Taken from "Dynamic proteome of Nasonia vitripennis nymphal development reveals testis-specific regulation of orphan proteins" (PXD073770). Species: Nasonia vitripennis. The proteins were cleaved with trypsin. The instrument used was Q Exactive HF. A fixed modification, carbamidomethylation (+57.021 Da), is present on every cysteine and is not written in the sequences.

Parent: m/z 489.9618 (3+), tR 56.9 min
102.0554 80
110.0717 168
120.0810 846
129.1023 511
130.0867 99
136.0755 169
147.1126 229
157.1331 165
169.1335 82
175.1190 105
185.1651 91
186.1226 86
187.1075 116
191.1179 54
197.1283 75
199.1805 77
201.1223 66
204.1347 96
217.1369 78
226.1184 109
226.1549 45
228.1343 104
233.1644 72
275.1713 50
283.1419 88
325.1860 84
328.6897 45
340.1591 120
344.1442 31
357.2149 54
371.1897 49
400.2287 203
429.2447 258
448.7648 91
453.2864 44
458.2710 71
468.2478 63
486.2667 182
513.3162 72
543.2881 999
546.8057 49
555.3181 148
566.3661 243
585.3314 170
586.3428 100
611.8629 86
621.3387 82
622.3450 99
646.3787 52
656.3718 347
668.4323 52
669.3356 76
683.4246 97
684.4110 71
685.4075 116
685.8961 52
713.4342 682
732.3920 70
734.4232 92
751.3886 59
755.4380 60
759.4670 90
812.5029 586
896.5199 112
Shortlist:
* KPQVLFVLGGPGAGK	99%
Molecular formula: C69H114N18O17
Mass error: +1.8 ppm
Bond coverage: 11 of 14
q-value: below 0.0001
Precursor neutral mass: 1466.864 Da
Order taken from the database: K1-P2, Q3-V4, P11-G12
Assigned peaks: imm. F at 120.0810, y1-H2O at 129.1023, y1-NH3 at 130.0867, y1 at 147.1126, y2-H2O at 186.1226, y2-NH3 at 187.1075, y2 at 204.1347, int PQ at 226.1184, b2 at 226.1549, int QV at 228.1343, y3 at 275.1713, int GPGA at 283.1419, int PQV at 325.1860, y8(2+) at 328.6897, y5 at 429.2447, b4 at 453.2864, y6 at 486.2667, y7 at 543.2881, b5 at 566.3661, y8 at 656.3718, int PQVLFV at 684.4110, b6 at 713.4342, y9 at 755.4380, b7 at 812.5029